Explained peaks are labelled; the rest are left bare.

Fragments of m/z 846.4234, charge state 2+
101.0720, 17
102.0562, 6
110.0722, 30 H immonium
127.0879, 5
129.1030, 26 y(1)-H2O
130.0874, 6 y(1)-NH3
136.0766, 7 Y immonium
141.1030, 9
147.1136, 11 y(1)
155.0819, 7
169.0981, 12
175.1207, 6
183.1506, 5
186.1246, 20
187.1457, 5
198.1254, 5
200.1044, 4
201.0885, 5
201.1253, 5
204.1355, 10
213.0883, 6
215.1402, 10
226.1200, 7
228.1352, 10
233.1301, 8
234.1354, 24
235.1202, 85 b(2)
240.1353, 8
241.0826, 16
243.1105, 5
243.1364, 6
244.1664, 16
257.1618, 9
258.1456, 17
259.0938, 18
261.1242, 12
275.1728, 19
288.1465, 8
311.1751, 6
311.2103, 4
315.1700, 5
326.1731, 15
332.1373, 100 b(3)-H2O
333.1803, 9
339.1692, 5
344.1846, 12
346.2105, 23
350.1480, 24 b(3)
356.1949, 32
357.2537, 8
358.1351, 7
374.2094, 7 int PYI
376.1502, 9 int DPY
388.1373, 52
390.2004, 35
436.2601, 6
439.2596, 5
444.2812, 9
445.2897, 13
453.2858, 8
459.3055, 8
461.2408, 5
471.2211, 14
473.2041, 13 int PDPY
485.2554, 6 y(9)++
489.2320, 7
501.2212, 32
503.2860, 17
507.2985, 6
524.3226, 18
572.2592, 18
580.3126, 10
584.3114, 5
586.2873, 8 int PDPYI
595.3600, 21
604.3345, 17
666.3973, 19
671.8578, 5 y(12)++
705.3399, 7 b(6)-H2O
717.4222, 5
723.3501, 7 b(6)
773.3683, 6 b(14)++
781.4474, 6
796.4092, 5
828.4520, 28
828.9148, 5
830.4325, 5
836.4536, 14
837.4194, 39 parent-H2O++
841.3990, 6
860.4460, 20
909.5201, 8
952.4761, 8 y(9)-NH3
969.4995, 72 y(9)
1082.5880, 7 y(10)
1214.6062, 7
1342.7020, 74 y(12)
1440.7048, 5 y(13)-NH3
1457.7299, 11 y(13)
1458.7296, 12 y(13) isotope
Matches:
- HPDPYIPPC[Carbamidomethyl]RPGGTK: high, 90%
Matched intensity: 40%
Source protein: NADH dehydrogenase [ubiquinone] 1 beta subcomplex subunit 9 (CAALFM_C602740WA, A0A1D8PPZ0)
Position in protein: 76-90
Protein's organism: Candida albicans
Observed mass: 1690.832 Da

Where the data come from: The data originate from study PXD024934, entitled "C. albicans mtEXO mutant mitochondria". Species sampled: Candida albicans. The proteins had been digested by trypsin. Instrument: LTQ Orbitrap Elite, HCD.